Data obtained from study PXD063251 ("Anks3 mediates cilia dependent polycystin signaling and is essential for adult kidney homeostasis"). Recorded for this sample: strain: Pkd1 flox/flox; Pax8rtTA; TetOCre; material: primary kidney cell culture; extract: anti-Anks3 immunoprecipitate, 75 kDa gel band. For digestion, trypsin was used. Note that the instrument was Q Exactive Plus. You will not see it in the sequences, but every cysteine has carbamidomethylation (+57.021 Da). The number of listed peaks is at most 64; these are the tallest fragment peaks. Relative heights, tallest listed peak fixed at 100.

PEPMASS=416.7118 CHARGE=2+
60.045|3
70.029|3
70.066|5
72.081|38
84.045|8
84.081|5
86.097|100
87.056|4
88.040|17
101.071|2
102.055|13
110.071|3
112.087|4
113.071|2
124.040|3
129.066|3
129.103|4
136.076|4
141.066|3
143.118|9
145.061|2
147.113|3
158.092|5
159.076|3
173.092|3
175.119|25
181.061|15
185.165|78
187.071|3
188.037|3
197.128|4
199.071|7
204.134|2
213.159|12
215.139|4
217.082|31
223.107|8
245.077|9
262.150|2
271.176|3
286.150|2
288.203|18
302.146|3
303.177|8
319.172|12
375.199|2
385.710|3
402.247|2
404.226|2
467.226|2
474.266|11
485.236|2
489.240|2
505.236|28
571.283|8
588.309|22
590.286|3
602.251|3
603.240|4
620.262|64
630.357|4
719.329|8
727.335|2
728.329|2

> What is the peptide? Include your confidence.
LVDGESGR
Reliability: 0.99
Other contenders: none found

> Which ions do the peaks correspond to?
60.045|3 immonium S
70.029|3 unassigned
70.066|5 unassigned
72.081|38 immonium V
84.045|8 immonium E-H2O
84.081|5 unassigned
86.097|100 immonium L/I
87.056|4 unassigned
88.040|17 immonium D
101.071|2 unassigned
102.055|13 immonium E
110.071|3 unassigned
112.087|4 immonium R-NH3
113.071|2 unassigned
124.040|3 unassigned
129.066|3 unassigned
129.103|4 unassigned
136.076|4 unassigned
141.066|3 unassigned
143.118|9 unassigned
145.061|2 internal-SG
147.113|3 unassigned
158.092|5 y1-NH3
159.076|3 internal-GE-CO
173.092|3 unassigned
175.119|25 y1
181.061|15 unassigned
185.165|78 a2
187.071|3 internal-GE
188.037|3 unassigned
197.128|4 unassigned
199.071|7 internal-ES-H2O
204.134|2 unassigned
213.159|12 b2
215.139|4 unassigned
217.082|31 internal-ES
223.107|8 unassigned
245.077|9 unassigned
262.150|2 unassigned
271.176|3 unassigned
286.150|2 unassigned
288.203|18 unassigned
302.146|3 y3-NH3
303.177|8 unassigned
319.172|12 y3
375.199|2 unassigned
385.710|3 unassigned
402.247|2 unassigned
404.226|2 unassigned
467.226|2 unassigned
474.266|11 unassigned
485.236|2 unassigned
489.240|2 unassigned
505.236|28 y5
571.283|8 unassigned
588.309|22 unassigned
590.286|3 unassigned
602.251|3 y6-H2O
603.240|4 y6-NH3
620.262|64 y6
630.357|4 unassigned
719.329|8 y7
727.335|2 unassigned
728.329|2 unassigned

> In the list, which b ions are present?
b2.

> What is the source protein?
Protein Shroom2 (Shroom2, A2ALU4), residues 593 to 600.

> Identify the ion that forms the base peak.
m/z 86.097 = immonium L/I; the immonium ion of leucine or isoleucine.

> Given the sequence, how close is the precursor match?
Error in ppm: +0.5 (calculated m/z 416.7116).